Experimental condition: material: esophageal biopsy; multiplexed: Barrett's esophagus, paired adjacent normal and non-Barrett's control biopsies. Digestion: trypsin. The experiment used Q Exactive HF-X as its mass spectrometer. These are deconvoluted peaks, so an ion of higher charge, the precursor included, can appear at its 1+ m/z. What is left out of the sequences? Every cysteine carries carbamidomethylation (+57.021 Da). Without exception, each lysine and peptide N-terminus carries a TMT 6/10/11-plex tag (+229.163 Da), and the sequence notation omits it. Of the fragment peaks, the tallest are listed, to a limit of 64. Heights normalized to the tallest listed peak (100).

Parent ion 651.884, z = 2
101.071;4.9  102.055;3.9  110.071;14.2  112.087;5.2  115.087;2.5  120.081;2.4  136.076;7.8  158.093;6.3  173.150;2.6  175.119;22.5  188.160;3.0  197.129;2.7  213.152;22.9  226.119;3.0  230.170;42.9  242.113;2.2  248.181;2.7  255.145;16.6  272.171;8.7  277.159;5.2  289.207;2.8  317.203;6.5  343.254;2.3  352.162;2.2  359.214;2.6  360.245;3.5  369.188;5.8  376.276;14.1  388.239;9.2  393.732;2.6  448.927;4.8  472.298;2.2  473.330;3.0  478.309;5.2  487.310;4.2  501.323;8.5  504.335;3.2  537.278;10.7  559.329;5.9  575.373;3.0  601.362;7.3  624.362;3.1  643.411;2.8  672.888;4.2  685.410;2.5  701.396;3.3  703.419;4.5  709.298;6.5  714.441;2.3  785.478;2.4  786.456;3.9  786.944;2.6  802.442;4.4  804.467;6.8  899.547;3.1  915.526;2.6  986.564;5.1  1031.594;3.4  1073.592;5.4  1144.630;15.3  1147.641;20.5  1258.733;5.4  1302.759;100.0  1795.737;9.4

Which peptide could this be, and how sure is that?
SAITTTINPR
Match confidence: 0.99

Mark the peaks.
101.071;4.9 [unassigned]  102.055;3.9 [unassigned]  110.071;14.2 [unassigned]  112.087;5.2 [immonium R-17]  115.087;2.5 [unassigned]  120.081;2.4 [unassigned]  136.076;7.8 [unassigned]  158.093;6.3 [y1-17]  173.150;2.6 [unassigned]  175.119;22.5 [y1]  188.160;3.0 [unassigned]  197.129;2.7 [unassigned]  213.152;22.9 [unassigned]  226.119;3.0 [unassigned]  230.170;42.9 [tag ion]  242.113;2.2 [unassigned]  248.181;2.7 [unassigned]  255.145;16.6 [y2-17]  272.171;8.7 [y2]  277.159;5.2 [unassigned]  289.207;2.8 [a1]  317.203;6.5 [b1]  343.254;2.3 [unassigned]  352.162;2.2 [unassigned]  359.214;2.6 [unassigned]  360.245;3.5 [a2]  369.188;5.8 [y3-17]  376.276;14.1 [unassigned]  388.239;9.2 [b2]  393.732;2.6 [unassigned]  448.927;4.8 [unassigned]  472.298;2.2 [unassigned]  473.330;3.0 [a3]  478.309;5.2 [unassigned]  487.310;4.2 [unassigned]  501.323;8.5 [b3]  504.335;3.2 [unassigned]  537.278;10.7 [unassigned]  559.329;5.9 [unassigned]  575.373;3.0 [unassigned]  601.362;7.3 [unassigned]  624.362;3.1 [unassigned]  643.411;2.8 [unassigned]  672.888;4.2 [unassigned]  685.410;2.5 [b5-18]  701.396;3.3 [y6]  703.419;4.5 [b5]  709.298;6.5 [unassigned]  714.441;2.3 [unassigned]  785.478;2.4 [unassigned]  786.456;3.9 [b6-18]  786.944;2.6 [unassigned]  802.442;4.4 [y7]  804.467;6.8 [b6]  899.547;3.1 [b7-18]  915.526;2.6 [y8]  986.564;5.1 [y9]  1031.594;3.4 [b8]  1073.592;5.4 [unassigned]  1144.630;15.3 [unassigned]  1147.641;20.5 [unassigned]  1258.733;5.4 [unassigned]  1302.759;100.0 [prec]  1795.737;9.4 [unassigned]

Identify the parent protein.
Integrin beta-7 (ITGB7, P26010), residues 780 to 789.

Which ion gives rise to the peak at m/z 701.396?
m/z 701.396 represents y6, namely the last 6 residues (TTINPR), charge 1+.

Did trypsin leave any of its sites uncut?
None present.

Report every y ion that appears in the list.
y1, y2, y6, y7, y8 and y9.